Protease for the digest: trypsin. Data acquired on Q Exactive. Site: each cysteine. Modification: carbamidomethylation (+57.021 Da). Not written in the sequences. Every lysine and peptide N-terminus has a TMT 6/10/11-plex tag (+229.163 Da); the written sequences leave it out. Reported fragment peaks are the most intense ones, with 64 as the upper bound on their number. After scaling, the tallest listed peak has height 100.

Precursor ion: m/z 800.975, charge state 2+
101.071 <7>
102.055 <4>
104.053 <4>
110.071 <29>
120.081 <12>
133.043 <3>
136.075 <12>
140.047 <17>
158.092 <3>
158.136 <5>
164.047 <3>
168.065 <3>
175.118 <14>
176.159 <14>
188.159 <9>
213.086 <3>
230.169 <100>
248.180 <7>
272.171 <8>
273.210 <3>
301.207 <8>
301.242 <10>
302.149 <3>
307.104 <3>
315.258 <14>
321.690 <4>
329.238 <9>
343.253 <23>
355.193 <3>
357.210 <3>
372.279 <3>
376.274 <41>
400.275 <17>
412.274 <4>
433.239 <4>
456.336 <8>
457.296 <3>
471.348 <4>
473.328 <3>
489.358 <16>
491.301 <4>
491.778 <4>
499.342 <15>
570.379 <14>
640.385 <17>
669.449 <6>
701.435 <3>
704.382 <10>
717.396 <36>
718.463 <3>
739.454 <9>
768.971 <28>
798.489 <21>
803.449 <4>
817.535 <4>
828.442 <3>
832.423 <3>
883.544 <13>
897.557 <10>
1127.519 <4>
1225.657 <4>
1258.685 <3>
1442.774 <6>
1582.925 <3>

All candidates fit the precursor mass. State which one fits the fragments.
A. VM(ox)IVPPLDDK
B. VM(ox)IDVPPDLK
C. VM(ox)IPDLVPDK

Select B (VM(ox)IDVPPDLK). Matched b and y ions per candidate: 4 for A, 9 for B and 4 for C.

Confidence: 0.99
Fragment ions:
376.274	y1
489.358	y2
701.435	y4
798.489	y5
897.557	y6
329.238	b1
704.382	b4
803.449	b5
1225.657	b9
471.348	y2-18
412.274	b2-64
640.385	b4-64
739.454	b5-64
301.242	a1
768.971	precursor-64^2
104.053	M immonium
230.169	tag ion